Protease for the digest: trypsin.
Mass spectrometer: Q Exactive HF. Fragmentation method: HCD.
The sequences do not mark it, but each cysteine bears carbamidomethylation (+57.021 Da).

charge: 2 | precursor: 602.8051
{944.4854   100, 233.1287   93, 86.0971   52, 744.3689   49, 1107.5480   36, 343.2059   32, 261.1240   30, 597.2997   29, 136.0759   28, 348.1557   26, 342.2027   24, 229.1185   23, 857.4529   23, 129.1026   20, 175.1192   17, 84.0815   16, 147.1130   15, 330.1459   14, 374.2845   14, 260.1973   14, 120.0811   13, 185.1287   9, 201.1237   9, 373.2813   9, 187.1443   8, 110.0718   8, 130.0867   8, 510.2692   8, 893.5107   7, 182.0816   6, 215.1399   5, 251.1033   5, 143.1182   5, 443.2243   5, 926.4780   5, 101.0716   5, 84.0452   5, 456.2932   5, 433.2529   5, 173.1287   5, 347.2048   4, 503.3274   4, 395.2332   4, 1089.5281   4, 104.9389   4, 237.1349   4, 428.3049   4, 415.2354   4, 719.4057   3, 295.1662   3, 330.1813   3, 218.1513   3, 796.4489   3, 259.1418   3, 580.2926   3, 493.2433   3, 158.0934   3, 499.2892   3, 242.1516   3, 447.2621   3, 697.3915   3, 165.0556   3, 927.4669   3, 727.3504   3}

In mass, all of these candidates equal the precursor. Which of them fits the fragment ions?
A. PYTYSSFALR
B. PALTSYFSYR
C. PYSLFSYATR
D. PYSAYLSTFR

Answer: C (PYSLFSYATR). Looking at matched b and y ions, we get 4 for A, 2 for B, 10 for C and 7 for D.

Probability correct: 0.99
Fragment matches: 86.0971 = immonium L/I | 120.0811 = immonium F | 136.0759 = immonium Y | 158.0934 = y1-17 | 173.1287 = int SL-28 | 175.1192 = y1 | 201.1237 = int SL | 233.1287 = a2 | 251.1033 = int YS | 259.1418 = y2-17 | 261.1240 = b2 | 330.1459 = b3-18 | 330.1813 = y3-17 | 347.2048 = y3 | 348.1557 = b3 | 493.2433 = y4-17 | 510.2692 = y4 | 597.2997 = y5 | 744.3689 = y6 | 857.4529 = y7 | 926.4780 = y8-18 | 927.4669 = y8-17 | 944.4854 = y8 | 1089.5281 = y9-18 | 1107.5480 = y9